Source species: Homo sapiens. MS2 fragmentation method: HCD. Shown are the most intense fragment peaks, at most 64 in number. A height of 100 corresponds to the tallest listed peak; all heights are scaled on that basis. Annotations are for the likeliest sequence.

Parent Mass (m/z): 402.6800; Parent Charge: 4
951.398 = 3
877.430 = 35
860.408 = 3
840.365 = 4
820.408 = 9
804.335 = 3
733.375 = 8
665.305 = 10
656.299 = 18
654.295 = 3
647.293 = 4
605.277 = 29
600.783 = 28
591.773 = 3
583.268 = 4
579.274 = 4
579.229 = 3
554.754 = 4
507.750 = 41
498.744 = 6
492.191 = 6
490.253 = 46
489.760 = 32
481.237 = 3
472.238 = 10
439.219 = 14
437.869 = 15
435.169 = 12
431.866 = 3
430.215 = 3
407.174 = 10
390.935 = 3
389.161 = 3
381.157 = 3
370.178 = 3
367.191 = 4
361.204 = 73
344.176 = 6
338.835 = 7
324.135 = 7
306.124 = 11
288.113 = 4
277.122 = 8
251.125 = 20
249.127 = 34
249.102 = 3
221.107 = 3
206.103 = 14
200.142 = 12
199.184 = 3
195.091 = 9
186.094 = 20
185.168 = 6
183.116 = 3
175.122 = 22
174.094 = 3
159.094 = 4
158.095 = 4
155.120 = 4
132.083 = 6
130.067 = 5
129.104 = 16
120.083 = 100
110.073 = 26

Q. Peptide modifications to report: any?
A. No, nothing to report.

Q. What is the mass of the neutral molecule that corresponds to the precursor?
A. A neutral mass of 1606.691 Da follows from (m/z − 1.00728) × 4.

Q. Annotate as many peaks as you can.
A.
| m/z | ion |
|---|---|
| 175.12 | y1 |
| 361.20 | y2 |
| 490.25 | y3 |
| 605.28 | y4 |
| 733.38 | y5 |
| 367.19 | y5++ |
| 820.41 | y6 |
| 877.43 | y7 |
| 439.22 | y7++ |
| 507.75 | y8++ |
| 338.84 | y8+++ |
| 600.78 | y10++ |
| 665.31 | y11++ |
| 158.10 | y1-NH3 |
| 344.18 | y2-NH3 |
| 472.24 | y3-H2O |
| 860.41 | y7-NH3 |
| 430.22 | y7-H2O++ |
| 498.74 | y8-H2O++ |
| 591.77 | y10-H2O++ |
| 656.30 | y11-H2O++ |
| 251.13 | a2 |
| 195.09 | int HG |
| 249.13 | int FE-CO |
| 277.12 | int FE |
| 306.12 | int GEH-H2O |
| 324.14 | int GEH |
| 381.16 | int GEHG |
| 110.07 | imm H |
| 120.08 | imm F |
| 159.09 | imm W |

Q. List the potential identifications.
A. MFEGEHGSKDEWR (99%)